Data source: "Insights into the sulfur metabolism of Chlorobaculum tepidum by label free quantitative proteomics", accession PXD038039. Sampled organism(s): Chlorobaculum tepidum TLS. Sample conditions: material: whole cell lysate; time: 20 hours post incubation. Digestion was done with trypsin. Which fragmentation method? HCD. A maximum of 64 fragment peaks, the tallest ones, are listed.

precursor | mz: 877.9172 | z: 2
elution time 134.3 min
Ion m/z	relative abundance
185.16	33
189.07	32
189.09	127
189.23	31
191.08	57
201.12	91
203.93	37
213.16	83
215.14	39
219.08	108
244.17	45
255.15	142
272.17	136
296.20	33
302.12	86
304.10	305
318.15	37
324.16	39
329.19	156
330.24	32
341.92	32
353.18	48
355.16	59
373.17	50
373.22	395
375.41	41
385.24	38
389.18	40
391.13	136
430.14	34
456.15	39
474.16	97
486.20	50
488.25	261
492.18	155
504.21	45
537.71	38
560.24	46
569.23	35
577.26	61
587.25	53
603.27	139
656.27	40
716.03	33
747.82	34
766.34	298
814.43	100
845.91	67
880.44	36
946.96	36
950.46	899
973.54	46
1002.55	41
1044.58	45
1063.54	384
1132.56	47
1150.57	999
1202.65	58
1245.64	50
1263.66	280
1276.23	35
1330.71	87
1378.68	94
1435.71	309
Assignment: TSMGDISIALYDDTPR
P(correct): 99%
Elemental formula: C74H119N19O28S | Calculated mass: 1753.8193 Da | Precursor mass error: +0.3 ppm | Explained intensity: 76% | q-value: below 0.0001 | Source protein: Peptidyl-prolyl cis-trans isomerase (ppiA, Q8KBH4) | Taxon: Chlorobaculum tepidum | Stretches of unproven order: T1-S2, A9-L10, P15-R16
Marked peaks: 189.07 internal-MG | 189.09 b2 | 191.08 internal-SM-28 | 201.12 internal-IS | 219.08 internal-SM | 255.15 y2-17 | 272.17 y2 | 302.12 b3-18 | 304.10 internal-MGD | 373.17 internal-GDIS | 373.22 y3 | 385.24 internal-ISIA | 391.13 internal-SMGD | 474.16 b5-18 | 488.25 y4 | 492.18 b5 | 587.25 b6-18 | 603.27 y5 | 766.34 y6 | 950.46 y8 | 1063.54 y9 | 1132.56 y10-18 | 1150.57 y10 | 1245.64 y11-18 | 1263.66 y11 | 1378.68 y12 | 1435.71 y13